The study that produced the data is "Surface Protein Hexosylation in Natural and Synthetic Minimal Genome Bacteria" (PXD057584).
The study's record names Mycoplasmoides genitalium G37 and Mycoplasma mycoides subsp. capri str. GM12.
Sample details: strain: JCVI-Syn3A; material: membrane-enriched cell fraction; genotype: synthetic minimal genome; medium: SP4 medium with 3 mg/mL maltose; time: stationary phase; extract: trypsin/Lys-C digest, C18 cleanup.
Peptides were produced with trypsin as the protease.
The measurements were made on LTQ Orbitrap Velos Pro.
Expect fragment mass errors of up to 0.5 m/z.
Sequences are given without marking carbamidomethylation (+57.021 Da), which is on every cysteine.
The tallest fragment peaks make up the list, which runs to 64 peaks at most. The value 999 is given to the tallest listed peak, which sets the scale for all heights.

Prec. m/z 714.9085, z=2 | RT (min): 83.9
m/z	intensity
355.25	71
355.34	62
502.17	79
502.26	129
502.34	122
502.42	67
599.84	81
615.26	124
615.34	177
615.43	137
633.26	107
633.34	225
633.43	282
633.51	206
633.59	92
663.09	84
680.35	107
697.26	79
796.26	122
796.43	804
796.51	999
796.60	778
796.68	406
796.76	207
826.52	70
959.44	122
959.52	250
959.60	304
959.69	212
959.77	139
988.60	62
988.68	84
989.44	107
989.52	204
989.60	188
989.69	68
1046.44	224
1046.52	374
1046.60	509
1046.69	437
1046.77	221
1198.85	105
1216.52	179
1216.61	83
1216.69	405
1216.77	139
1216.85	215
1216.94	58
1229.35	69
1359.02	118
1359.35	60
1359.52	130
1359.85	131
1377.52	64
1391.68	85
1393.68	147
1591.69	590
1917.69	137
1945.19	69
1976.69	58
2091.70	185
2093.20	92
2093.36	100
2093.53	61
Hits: {"VLGLSYPGGPILDK": "fairly high"}
Molecular formula: C67H109N15O19 | Monoisotopic mass: 1427.8024 Da | Error: +0.0 ppm | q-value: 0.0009 | Precursor neutral mass: 1427.802 Da
Marked peaks:
355.25	71	a4
355.34	62	none
502.17	79	none
502.26	129	none
502.34	122	none
502.42	67	none
599.84	81	y12-H2O^2
615.26	124	none
615.34	177	b6-H2O
615.43	137	none
633.26	107	none
633.34	225	none
633.43	282	b6
633.51	206	none
633.59	92	none
663.09	84	none
680.35	107	none
697.26	79	none
796.26	122	none
796.43	804	none
796.51	999	y8
796.60	778	none
796.68	406	none
796.76	207	none
826.52	70	b9-H2O
959.44	122	none
959.52	250	none
959.60	304	y9
959.69	212	none
959.77	139	none
988.60	62	none
988.68	84	none
989.44	107	none
989.52	204	none
989.60	188	none
989.69	68	none
1046.44	224	none
1046.52	374	none
1046.60	509	y10
1046.69	437	none
1046.77	221	none
1198.85	105	y12-H2O
1216.52	179	none
1216.61	83	none
1216.69	405	y12
1216.77	139	none
1216.85	215	none
1216.94	58	none
1229.35	69	none
1359.02	118	none
1359.35	60	none
1359.52	130	none
1359.85	131	none
1377.52	64	none
1391.68	85	none
1393.68	147	none
1591.69	590	none
1917.69	137	none
1945.19	69	none
1976.69	58	none
2091.70	185	none
2093.20	92	none
2093.36	100	none
2093.53	61	none